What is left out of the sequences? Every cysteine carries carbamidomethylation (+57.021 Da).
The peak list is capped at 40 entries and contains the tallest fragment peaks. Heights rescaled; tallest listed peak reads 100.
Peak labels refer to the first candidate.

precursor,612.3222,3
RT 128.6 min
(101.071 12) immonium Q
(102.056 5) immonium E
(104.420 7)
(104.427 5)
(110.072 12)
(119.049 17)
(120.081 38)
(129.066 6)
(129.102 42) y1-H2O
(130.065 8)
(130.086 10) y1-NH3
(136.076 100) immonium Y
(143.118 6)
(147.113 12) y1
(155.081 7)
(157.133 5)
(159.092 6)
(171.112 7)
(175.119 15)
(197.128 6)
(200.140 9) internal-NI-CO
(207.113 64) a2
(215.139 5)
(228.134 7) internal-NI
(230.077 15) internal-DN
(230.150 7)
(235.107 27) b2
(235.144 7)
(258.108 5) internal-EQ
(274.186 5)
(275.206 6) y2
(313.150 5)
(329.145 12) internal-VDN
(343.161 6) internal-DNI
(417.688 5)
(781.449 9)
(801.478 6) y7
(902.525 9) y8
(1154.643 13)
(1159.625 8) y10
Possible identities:
1. AYVDNIEQTGVEQLKK - 90%
Molecular formula: C80H131N21O28
Monoisotopic mass: 1833.9472 Da
Intensity explained: 64%
Backbone bonds with an ion: 6 of 15
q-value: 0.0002
Neutral mass: 1833.945 Da
Residues the ladder does not order: A1-Y2, V3-I6, E7-Q8, G10-L14

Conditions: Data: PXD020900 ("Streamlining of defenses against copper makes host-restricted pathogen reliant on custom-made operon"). The sample material stems from Bordetella bronchiseptica. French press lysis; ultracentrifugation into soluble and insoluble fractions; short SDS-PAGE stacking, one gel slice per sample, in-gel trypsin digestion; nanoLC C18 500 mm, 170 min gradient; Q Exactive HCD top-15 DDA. Experimental condition: material: cells; medium: Stainer-Scholte medium. For digestion, trypsin was used. Measurements were performed with Q Exactive as the instrument.